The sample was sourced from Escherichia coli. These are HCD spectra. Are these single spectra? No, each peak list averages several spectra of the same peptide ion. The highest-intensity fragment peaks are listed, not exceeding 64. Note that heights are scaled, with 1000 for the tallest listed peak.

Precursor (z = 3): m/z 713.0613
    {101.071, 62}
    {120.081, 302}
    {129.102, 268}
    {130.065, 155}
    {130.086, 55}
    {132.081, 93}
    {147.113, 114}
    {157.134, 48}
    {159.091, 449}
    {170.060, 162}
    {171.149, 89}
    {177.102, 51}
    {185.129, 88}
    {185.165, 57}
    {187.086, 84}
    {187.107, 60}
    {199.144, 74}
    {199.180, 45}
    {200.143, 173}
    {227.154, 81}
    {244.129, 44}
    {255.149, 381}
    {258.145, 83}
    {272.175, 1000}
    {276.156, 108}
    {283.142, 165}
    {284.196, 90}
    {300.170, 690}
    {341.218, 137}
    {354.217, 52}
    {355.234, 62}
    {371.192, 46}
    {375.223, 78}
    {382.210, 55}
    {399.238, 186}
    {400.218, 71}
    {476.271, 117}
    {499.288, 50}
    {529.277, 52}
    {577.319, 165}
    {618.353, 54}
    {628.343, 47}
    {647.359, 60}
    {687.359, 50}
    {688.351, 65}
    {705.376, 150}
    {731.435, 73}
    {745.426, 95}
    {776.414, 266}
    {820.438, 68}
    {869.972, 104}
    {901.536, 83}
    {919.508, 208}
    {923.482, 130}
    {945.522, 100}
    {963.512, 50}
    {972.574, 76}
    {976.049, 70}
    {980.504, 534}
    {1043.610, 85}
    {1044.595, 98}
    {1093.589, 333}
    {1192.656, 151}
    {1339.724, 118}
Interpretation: WLVVGDKFVLGFAQS(me)TVEK
Estimated probability: 99%
Other possibilities: -
Formula: C102H157N23O27
Calculated monoisotopic mass: 2136.1619 Da
Matched intensity: 69%
Bonds covered: 16 of 18
Source protein: Glycerol dehydrogenase (gldA, P0A9S5)
Residues whose order the peaks leave open: G5-K7
Ions assigned: imm(Q) (101.071), imm(F) (120.081), y1-H2O (129.102), y1-NH3 (130.086), y1 (147.113), imm(W) (159.091), VV-CO internal (171.149), VV internal (199.144), DK internal (244.129), y2-H2O (258.145), a2 (272.175), y2 (276.156), b2 (300.170), VVGD internal (371.192), y3 (375.223), b3 (399.238), VGDK internal (400.218), y4 (476.271), y5 (577.319), y6-NH3 (688.351), y6 (705.376), y7 (776.414), y15(2+) (820.438), y16(2+) (869.972), y17(2+) (919.508), y8 (923.482), b8 (945.522), y18(2+) (976.049), y9 (980.504), b9 (1044.595), y10 (1093.589), y11 (1192.656), y12 (1339.724)